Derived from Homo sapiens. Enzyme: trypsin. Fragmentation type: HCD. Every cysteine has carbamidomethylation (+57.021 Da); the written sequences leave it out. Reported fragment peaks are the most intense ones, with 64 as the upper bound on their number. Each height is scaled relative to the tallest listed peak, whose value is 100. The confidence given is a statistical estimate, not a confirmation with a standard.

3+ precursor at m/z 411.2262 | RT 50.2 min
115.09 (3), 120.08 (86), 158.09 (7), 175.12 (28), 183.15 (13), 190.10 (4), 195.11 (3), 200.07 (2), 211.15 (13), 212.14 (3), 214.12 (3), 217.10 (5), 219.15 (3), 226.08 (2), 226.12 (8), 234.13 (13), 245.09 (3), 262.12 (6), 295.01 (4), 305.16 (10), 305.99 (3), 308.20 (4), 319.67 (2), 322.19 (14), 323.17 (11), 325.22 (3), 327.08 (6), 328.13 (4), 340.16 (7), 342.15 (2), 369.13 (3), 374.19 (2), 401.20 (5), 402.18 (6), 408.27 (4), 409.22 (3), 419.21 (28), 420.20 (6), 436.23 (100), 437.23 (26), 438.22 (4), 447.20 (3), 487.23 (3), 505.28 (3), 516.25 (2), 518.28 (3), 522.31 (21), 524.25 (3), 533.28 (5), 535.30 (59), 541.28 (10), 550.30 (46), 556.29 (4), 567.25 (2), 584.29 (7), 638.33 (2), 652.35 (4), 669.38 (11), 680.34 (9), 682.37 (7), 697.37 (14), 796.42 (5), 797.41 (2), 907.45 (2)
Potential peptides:
#1 LPPQNFVNFR, 99%
PTMs: none
Molecular formula: C58H86N16O14
Calculated mass: 1230.6509 Da
Error: +4.7 ppm
Protein's organism: Homo sapiens
Assignments:
mz,ion
175.12,y1
322.19,y2
436.23,y3
535.30,y4
682.37,y5
796.42,y6
211.15,b2
308.20,b3
550.30,b5
697.37,b6
158.09,y1-17
305.16,y2-17
419.21,y3-17
518.28,y4-17
907.45,y7-17
533.28,b5-17
680.34,b6-17
183.15,a2
522.31,a5
669.38,a6
195.11,int. PP
214.12,int. VN
226.12,int. PQ
234.13,int. NF-28
262.12,int. NF
323.17,int. PPQ
340.16,int. PQN
487.23,int. PQNF
584.29,int. PPQNF
120.08,immonium F